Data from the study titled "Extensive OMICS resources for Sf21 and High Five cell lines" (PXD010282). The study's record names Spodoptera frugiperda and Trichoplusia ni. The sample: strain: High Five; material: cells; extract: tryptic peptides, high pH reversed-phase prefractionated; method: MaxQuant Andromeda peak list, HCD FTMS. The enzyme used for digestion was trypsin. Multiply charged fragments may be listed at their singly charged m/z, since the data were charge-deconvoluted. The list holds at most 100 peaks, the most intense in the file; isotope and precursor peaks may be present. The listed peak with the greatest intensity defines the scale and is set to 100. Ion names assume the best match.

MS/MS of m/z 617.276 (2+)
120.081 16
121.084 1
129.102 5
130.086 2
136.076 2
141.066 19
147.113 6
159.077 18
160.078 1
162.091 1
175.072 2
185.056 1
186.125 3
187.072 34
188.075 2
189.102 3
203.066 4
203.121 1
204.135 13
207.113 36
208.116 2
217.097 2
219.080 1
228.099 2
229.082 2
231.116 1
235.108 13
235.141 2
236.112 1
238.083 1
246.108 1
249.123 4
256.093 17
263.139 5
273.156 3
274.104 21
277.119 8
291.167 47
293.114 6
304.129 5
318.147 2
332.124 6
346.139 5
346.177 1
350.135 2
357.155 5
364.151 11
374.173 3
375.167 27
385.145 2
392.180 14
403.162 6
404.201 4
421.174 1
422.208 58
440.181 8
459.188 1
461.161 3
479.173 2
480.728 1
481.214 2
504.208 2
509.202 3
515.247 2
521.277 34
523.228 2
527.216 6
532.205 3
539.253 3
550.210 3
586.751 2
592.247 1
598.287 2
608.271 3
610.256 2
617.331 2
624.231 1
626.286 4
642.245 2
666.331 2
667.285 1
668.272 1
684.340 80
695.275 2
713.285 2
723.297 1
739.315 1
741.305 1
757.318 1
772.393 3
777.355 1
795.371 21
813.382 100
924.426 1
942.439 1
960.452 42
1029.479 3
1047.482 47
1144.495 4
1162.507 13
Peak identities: 813.382 = y7, 684.340 = y6, 422.208 = y4, 1047.482 = y9, 291.167 = y3, 960.452 = y8, 207.113 = internal-SF-CO, 187.072 = b2, 521.277 = y5, 795.371 = y7-H2O, 274.104 = b3, 159.077 = a2, 256.093 = b3-H2O, 120.081 = immonium F, 392.180 = internal-EYV, 235.108 = internal-SF, 204.135 = y2, 1162.507 = y10, 364.151 = internal-SFE, 277.119 = internal-FE, 440.181 = internal-FEY, 293.114 = internal-EY, 332.124 = internal-DSF-H2O, 527.216 = internal-SFEY, 147.113 = y1, 403.162 = b4-H2O, 346.139 = internal-SFE-H2O, 129.102 = y1-H2O, 263.139 = internal-YV, 249.123 = internal-FE-CO, 1144.495 = y10-H2O, 203.066 = internal-DS, 404.201 = y4-H2O, 1029.479 = y9-H2O, 374.173 = internal-EYV-H2O, 608.271 = p-H2O++, 539.253 = internal-FEYV, 186.125 = y2-H2O, 532.205 = b5-H2O, 550.210 = b5, 273.156 = y3-H2O, 136.076 = immonium Y, 217.097 = internal-SF-H2O, 175.072 = internal-DS-CO, 208.116 = internal-SF-CO iso1, 188.075 = b2 iso1, 713.285 = b6, 481.214 = internal-YVMS, 350.135 = internal-DSF, 130.086 = y1-NH3, 318.147 = internal-VMS, 666.331 = y6-H2O, 480.728 = y8++, 219.080 = internal-MS, 160.078 = a2 iso1, 236.112 = internal-SF iso1, 231.116 = internal-VM, 185.056 = internal-DS-H2O, 121.084 = immonium F iso1, 203.121 = internal-VM-CO, 942.439 = y8-H2O, 421.174 = b4, 246.108 = a3
ID: ADSFEYVMSGK [0.99]
Formula: C54H80N12O19S; Cleavages seen: 10 of 10; Precursor neutral mass: 1232.537 Da